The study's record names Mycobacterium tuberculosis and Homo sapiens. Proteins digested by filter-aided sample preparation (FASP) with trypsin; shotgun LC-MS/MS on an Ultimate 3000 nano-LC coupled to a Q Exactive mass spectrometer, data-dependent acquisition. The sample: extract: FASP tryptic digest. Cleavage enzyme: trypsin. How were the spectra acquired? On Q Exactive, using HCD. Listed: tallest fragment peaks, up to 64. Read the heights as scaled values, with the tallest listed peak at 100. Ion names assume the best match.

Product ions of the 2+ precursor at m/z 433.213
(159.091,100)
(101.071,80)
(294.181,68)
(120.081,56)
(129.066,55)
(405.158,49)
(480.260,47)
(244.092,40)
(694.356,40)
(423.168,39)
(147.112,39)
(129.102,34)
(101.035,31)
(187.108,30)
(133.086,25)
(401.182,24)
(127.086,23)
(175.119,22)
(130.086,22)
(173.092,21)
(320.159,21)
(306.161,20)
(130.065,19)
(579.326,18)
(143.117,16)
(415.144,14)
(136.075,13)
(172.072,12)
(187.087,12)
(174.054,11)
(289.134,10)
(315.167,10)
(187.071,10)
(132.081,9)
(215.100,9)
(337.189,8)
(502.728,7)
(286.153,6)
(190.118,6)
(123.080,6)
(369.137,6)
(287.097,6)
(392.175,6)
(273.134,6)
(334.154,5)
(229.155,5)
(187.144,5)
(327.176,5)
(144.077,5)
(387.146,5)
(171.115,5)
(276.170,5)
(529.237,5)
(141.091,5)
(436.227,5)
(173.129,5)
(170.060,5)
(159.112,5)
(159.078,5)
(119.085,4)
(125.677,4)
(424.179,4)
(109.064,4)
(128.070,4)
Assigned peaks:
  147.112 y1 +K
  294.181 y2 +F
  480.260 y3 +W
  579.326 y4 +V
  694.356 y5 +D
  101.035 b1 +(carb)-G
  172.072 b2 +A
  287.097 b3 +D
  129.102 y1-H2O
  130.086 y1-NH3
  276.170 y2-H2O
  144.077 a2
  401.182 int(DVW)
  120.081 imm F
  159.091 imm W
Likeliest peptide: (carb)-GADVWFK (85%)
Modified residues: carbamylation on the N-terminus
Molecular formula: C41H56N10O11
Monoisotopic mass: 864.4130 Da
Intensity explained: 42%
Backbone bonds with an ion: 6 of 6
From protein: Protein S100-A8 (S100A8, P05109)
Position in protein: 50-56
Neutral mass: 864.411 Da